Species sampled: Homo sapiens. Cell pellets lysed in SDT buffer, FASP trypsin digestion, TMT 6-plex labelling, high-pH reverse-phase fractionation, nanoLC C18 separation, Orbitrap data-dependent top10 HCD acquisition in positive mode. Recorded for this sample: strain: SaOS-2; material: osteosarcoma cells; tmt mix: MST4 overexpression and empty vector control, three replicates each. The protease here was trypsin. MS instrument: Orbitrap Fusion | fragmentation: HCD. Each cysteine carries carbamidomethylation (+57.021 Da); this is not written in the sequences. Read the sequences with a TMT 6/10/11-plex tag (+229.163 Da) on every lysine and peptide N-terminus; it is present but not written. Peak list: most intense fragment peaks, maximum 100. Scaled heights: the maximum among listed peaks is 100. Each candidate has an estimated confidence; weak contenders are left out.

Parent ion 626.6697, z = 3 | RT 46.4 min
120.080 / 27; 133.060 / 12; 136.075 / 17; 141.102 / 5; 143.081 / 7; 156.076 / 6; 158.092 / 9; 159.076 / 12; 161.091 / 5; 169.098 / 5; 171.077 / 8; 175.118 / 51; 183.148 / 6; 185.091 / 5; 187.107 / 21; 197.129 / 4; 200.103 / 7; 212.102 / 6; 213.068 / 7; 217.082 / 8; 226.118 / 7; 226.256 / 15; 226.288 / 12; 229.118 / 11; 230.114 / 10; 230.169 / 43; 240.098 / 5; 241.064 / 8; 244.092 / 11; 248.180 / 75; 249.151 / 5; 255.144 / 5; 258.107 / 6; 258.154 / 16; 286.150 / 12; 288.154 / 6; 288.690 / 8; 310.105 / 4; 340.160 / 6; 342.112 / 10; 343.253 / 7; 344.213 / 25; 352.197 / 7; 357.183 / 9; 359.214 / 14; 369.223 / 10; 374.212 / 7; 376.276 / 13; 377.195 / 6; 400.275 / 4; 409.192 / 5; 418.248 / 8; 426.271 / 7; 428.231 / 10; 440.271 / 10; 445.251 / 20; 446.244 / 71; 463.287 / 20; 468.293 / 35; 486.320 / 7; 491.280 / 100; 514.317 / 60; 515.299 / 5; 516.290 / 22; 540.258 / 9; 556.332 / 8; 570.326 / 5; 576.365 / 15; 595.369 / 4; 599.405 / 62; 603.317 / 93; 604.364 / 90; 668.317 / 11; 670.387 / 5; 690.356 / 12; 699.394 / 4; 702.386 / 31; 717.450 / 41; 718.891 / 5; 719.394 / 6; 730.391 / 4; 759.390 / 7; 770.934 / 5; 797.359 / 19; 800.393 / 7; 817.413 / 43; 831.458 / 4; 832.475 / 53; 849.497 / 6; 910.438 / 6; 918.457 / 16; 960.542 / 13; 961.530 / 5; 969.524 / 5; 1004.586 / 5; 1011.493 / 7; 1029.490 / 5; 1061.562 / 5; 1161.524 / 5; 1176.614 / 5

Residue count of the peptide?
It has 15 residues.

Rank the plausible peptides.
NFILDQTN(deam)VSAAAQR - almost certain, 99%

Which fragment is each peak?
120.08 -> immonium F | 143.08 -> internal AA | 158.09 -> y1-NH3 | 159.08 -> internal SA | 169.10 -> internal VS-H2O | 175.12 -> y1 | 187.11 -> internal VS | 200.10 -> internal AQ | 212.10 -> internal QT-H2O | 217.08 -> internal TN(deam) | 229.12 -> internal LD | 230.11 -> internal QT | 230.17 -> tag ion | 244.09 -> internal DQ | 286.15 -> y2-NH3 | 344.21 -> b1 | 357.18 -> y3-NH3 | 374.21 -> y3 | 428.23 -> y4-NH3 | 445.25 -> y4 | 463.29 -> a2 | 491.28 -> b2 | 516.29 -> y5 | 576.37 -> a3 | 603.32 -> y6 | 604.36 -> b3 | 702.39 -> y7 | 717.45 -> b4 | 759.39 -> y14-NH3 2+ | 800.39 -> y8-NH3 | 817.41 -> y8 | 832.48 -> b5 | 918.46 -> y9 | 960.54 -> b6 | 1029.49 -> y10-NH3 | 1061.56 -> b7 | 1176.61 -> b8

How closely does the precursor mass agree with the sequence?
Referenced to the computed m/z of 626.6688, the error is +1.4 ppm.